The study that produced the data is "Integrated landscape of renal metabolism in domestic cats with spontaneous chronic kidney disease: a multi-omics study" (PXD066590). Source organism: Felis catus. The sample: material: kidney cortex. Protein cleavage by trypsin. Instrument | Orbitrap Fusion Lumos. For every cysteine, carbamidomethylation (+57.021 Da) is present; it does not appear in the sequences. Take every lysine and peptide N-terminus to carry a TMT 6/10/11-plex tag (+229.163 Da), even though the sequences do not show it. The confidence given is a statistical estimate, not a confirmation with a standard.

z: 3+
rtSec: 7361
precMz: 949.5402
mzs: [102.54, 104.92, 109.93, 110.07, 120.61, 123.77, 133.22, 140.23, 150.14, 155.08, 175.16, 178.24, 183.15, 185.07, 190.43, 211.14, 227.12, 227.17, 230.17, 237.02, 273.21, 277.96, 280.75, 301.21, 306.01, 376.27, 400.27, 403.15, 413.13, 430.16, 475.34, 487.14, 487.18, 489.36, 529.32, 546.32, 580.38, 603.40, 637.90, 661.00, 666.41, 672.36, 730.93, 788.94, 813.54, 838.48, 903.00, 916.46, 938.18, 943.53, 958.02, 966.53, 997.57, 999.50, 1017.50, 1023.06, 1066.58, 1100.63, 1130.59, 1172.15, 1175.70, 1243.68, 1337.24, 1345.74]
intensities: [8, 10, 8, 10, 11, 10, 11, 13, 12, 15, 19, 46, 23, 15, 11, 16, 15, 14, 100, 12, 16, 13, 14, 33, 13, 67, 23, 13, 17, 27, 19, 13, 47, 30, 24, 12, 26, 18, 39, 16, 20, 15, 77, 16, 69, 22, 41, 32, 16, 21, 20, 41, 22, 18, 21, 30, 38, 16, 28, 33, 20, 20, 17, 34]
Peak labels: whole tag 230.17, a1 273.21, b1 301.21, y1 376.27, b2 400.27, y2 489.36, b3 529.32, y6^2 580.38, y7^2 637.90, b7 916.46, parent-18^3 943.53, b8-18 999.50, b8 1017.50, b9 1130.59, b10 1243.68
First choice: AVENGSETLLTLDDQANKLK (prob. 98%)
PTMs: only the fixed ones
Chemical formula: C115[13C]12H215N28[15N]3O41
Monoisotopic mass: 2845.6005 Da
Error: -0.6 ppm
Share of listed intensity explained: 32%
Bond coverage: 11 of 19
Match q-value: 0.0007
Protein match: PID domain-containing protein (DAB2, A0ABI8A4X8)
Neutral mass: 2845.599 Da